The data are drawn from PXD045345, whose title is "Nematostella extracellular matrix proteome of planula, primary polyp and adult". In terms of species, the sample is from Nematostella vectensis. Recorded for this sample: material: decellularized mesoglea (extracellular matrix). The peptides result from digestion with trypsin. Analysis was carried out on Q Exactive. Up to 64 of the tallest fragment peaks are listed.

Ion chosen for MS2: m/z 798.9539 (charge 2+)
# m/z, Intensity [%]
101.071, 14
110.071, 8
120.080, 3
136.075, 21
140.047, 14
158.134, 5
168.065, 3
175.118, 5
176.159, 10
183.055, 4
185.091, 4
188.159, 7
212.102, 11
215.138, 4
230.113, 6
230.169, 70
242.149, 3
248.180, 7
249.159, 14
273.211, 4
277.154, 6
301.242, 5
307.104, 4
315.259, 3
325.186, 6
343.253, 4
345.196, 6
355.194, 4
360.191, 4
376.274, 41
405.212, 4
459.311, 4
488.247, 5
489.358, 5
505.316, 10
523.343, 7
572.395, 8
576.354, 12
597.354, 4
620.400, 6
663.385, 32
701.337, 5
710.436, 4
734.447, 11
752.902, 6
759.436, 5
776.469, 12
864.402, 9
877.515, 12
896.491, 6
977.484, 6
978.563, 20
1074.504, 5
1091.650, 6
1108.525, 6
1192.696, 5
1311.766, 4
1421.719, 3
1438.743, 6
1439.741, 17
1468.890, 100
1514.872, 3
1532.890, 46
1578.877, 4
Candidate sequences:
1. YLQTLTTISAEK[+229.1629] - 99%
Elemental formula: C69[13C]4H122N15[15N]O23; Mass error: -2.6 ppm; Explained intensity: 42%; Precursor neutral mass: 1595.893 Da
Identified fragments: 376.274: y1 | 505.316: y2 | 576.354: y3 | 663.385: y4 | 776.469: y5 | 877.515: y6 | 978.563: y7 | 1091.650: y8 | 1192.696: y9 | 277.154: b2 | 405.212: b3 | 759.436: y5-NH3 | 488.247: b4-H2O | 249.159: a2 | 101.071: Q immonium | 136.075: Y immonium | 230.169: cleaved tag